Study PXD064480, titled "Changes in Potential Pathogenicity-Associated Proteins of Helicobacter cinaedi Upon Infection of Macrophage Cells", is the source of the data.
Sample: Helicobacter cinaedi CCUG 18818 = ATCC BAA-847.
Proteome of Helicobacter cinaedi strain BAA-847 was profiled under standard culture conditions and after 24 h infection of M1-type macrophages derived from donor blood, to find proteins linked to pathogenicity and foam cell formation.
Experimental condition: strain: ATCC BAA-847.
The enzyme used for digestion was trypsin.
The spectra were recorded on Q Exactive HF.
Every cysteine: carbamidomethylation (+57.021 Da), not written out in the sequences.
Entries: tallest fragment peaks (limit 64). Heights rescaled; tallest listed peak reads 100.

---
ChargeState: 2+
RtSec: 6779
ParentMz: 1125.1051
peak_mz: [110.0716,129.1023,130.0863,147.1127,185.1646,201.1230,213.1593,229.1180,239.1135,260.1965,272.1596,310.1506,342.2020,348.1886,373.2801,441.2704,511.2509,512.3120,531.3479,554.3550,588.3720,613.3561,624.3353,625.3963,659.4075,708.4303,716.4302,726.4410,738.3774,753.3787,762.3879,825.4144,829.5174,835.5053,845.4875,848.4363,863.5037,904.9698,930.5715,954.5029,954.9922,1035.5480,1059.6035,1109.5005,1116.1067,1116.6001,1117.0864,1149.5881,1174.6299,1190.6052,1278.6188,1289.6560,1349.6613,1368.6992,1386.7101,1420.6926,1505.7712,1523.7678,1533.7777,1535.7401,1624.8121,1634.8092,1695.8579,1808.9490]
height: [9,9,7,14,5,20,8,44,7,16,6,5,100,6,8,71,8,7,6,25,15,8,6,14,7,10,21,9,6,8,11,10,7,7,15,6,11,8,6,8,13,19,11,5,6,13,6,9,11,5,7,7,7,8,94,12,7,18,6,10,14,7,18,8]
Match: DILVIATHPDDETLGAGGTLLK
P(correct): 99%
Mods: none | Chemical formula: C99H165N25O34 | Mass error: +0.3 ppm | Bonds covered: 18 of 21 | Source protein: LmbE family protein (HCBAA847_0809, A0AAI8MN96) | Measured neutral mass: 2248.196 Da
Fragment assignments: {"Imm-H": 110.0716, "y_1-H2O": 129.1023, "y_1-NH3": 130.0863, "y_1": 147.1127, "int. LV-CO": 185.1646, "a_2": 201.1230, "int. LV": 213.1593, "b_2": 229.1180, "int. TH": 239.1135, "y_2": 260.1965, "int. TLG": 272.1596, "int. ATH": 310.1506, "b_3": 342.2020, "y_3": 373.2801, "b_4": 441.2704, "y_5": 531.3479, "b_5": 554.3550, "y_6": 588.3720, "b_6": 625.3963, "y_7": 659.4075, "b_7-H2O": 708.4303, "y_8": 716.4302, "b_7": 726.4410, "y_15-H2O++": 753.3787, "y_15++": 762.3879, "y_9": 829.5174, "a_8": 835.5053, "b_8-H2O": 845.4875, "y_17++": 848.4363, "b_8": 863.5037, "y_18++": 904.9698, "y_19++": 954.5029, "y_11": 1059.6035, "parent-H2O++": 1116.1067, "parent-NH3++": 1116.6001, "y_12": 1174.6299, "b_11": 1190.6052, "y_13": 1289.6560, "y_14-H2O": 1368.6992, "y_14": 1386.7101, "b_13": 1420.6926, "y_15-H2O": 1505.7712, "y_15": 1523.7678, "b_14": 1533.7777, "y_16": 1624.8121, "y_17": 1695.8579, "y_18": 1808.9490}